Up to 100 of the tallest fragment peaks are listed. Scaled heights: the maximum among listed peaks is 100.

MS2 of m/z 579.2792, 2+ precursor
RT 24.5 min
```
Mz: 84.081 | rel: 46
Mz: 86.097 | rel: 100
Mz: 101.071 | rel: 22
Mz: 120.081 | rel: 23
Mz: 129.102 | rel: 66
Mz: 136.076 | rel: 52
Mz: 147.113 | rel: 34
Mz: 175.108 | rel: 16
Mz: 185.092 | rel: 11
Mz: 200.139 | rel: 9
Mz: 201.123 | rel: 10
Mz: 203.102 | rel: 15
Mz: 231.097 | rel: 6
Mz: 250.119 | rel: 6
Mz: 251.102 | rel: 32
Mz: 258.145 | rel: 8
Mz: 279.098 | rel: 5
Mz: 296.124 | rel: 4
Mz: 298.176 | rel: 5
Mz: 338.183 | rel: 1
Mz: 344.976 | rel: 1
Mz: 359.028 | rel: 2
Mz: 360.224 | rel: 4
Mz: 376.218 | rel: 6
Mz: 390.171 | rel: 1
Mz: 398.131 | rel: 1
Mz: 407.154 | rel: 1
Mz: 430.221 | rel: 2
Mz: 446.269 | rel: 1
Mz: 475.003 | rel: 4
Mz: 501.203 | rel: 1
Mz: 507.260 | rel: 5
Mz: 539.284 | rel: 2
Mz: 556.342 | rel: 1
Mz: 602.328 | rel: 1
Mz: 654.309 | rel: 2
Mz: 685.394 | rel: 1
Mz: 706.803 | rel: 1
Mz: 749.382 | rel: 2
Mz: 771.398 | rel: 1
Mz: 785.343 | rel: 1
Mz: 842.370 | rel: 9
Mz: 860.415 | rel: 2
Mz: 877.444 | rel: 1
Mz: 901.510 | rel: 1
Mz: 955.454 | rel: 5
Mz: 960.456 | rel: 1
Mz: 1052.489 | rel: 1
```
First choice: TTLGMDYTQK
Conf.: firm
Elemental formula: C49H80N12O18S; Error: +0.4 ppm; Intensity explained: 82%; Bonds covered: 7 of 9; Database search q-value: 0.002; Neutral mass: 1156.544 Da
Annotation: immonium L/I 86.097 | y1-H2O 129.102 | immonium Y 136.076 | immonium K-NH3 84.081 | y1 147.113 | internal DY-CO 251.102 | immonium Q 101.071 | a2 175.108 | b2 203.102 | b2-H2O 185.092 | y7 842.370 | y2-NH3 258.145 | y3 376.218 | internal DY 279.098 | y8 955.454 | b3-H2O 298.176 | y5 654.309 | y4 539.284 | y6 785.343

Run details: Proteins were cut into peptides with trypsin. The instrument was Q Exactive HF.